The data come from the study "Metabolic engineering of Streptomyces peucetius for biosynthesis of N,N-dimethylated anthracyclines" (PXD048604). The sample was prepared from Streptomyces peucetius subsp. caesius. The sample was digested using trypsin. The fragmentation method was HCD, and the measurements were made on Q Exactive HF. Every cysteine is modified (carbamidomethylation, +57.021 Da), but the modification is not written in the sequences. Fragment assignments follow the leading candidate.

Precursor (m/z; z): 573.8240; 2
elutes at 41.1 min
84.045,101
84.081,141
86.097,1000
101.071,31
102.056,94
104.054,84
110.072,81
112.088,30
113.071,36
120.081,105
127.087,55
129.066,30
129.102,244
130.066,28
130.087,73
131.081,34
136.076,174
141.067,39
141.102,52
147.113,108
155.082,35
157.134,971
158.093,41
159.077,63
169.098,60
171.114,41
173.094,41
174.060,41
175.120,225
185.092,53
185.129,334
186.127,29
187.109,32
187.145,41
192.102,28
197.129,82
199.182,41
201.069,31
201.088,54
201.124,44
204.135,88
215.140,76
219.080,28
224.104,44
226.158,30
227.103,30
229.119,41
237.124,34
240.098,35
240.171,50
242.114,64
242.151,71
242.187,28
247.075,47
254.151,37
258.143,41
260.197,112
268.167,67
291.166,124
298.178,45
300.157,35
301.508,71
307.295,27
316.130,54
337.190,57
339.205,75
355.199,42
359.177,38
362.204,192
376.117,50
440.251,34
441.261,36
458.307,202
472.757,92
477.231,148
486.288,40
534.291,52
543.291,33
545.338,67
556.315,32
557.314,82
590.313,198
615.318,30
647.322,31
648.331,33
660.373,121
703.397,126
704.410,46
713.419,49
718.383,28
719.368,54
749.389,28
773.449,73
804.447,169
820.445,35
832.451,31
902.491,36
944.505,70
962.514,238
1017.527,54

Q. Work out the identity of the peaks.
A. 84.081 is immonium K-NH3, 86.097 is immonium L/I, 129.102 is y(1)-H2O, 130.087 is y(1)-NH3, 131.081 is internal-GT-CO, 141.067 is internal-GT-H2O, 147.113 is y(1), 157.134 is a(2), 159.077 is internal-GT, 171.114 is internal-LG, 185.129 is b(2), 187.109 is y(2)-NH3, 187.145 is internal-TL-CO, 197.129 is internal-TL-H2O, 201.124 is internal-LD-CO, 204.135 is y(2), 215.140 is internal-TL, 229.119 is internal-LD, 242.151 is b(3), 291.166 is y(3), 300.157 is internal-LDA, 362.204 is y(4), 472.757 is y(10)-H2O++, 477.231 is y(5), 590.313 is y(6), 703.397 is y(7), 804.447 is y(8), 944.505 is y(10)-H2O, 962.514 is y(10)

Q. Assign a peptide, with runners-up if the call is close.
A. ALGTTLLDASGK 0.99

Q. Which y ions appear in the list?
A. y1, y2, y3, y4, y5, y6, y7, y8 and y10.

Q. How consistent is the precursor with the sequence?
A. Theoretical m/z = 573.8219, thus error = +3.7 ppm.

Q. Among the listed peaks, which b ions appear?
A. b2 and b3.